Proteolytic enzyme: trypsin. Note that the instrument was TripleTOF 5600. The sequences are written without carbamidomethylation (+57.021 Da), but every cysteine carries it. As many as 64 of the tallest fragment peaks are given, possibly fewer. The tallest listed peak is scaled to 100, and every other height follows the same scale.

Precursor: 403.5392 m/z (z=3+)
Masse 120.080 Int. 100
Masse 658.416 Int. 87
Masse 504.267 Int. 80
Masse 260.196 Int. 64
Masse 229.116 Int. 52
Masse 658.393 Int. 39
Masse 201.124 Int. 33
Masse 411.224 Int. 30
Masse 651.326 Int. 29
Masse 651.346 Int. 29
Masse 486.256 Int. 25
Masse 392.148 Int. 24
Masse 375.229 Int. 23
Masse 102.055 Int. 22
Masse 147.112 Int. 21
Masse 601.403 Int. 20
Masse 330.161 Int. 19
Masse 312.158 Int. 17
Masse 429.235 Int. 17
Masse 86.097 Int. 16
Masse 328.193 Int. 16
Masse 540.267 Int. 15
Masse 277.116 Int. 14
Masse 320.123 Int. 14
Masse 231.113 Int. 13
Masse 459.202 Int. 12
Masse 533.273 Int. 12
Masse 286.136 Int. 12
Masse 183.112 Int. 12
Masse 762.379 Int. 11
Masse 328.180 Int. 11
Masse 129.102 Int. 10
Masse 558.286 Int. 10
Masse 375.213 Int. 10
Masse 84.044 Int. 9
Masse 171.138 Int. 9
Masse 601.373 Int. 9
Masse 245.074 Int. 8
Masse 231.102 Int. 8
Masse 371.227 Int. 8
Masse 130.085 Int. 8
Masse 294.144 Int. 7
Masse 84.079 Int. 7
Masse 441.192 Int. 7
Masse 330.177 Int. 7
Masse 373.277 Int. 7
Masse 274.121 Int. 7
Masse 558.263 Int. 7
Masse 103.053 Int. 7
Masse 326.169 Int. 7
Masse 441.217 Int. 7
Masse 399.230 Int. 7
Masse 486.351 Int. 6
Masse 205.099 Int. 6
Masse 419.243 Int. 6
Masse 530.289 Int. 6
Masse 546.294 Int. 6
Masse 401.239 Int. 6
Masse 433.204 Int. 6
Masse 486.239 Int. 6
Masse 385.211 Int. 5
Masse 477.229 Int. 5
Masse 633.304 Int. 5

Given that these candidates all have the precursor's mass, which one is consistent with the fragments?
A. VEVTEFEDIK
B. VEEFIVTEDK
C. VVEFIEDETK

A, that is, VEVTEFEDIK. Matched ions (b and y): 10 for A, 2 for B and 2 for C.

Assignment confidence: 99%
Ions assigned: 84.044 [imm(E-H2O)]; 86.097 [imm(L/I)]; 102.055 [imm(E)]; 120.080 [imm(F)]; 129.102 [y1-H2O+]; 130.085 [y1-NH3+]; 147.112 [y1+]; 201.124 [a2+]; 229.116 [b2+]; 245.074 [internal ED]; 260.196 [y2+]; 277.116 [internal EF]; 326.169 [y5++]; 375.229 [y3+]; 392.148 [internal FED]; 401.239 [a4+]; 411.224 [b4-H2O+]; 429.235 [b4+]; 441.217 [y7++]; 486.256 [y4-H2O+]; 504.267 [y4+]; 540.267 [b5-H2O+]; 558.286 [b5+]; 651.326 [y5+]; 762.379 [y6-H2O+]